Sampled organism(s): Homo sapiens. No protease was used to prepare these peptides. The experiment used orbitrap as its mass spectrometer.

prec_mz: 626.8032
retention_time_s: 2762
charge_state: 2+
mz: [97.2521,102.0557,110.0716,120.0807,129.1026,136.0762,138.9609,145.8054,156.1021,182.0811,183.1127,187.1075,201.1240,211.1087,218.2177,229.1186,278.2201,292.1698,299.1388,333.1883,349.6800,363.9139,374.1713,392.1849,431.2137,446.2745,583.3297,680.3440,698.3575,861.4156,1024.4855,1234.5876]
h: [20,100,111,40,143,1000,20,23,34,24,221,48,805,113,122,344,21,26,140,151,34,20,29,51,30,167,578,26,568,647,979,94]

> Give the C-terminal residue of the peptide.
It is alanine (A).

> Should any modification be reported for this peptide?
No, none.

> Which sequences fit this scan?
EVYYDHLRSA
Probability correct: 0.99
Other contenders: none

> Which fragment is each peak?
102.0557 (a1), 110.0716 (imm(H)), 136.0762 (imm(Y)), 201.1240 (a2), 211.1087 (b2-18), 229.1186 (b2), 292.1698 (y5^2+), 333.1883 (y3), 349.6800 (y6^2+), 374.1713 (b3-18), 392.1849 (b3), 431.2137 (y7^2+), 446.2745 (y4), 583.3297 (y5), 680.3440 (y6-18), 698.3575 (y6), 861.4156 (y7), 1024.4855 (y8)

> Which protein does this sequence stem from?
Pleckstrin homology-like domain family B member 1 (PHLDB1, Q86UU1), residues 1309 to 1318.

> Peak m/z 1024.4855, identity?
It is y8 at m/z 1024.4855: the last 8 residues (YYDHLRSA), charge 1+.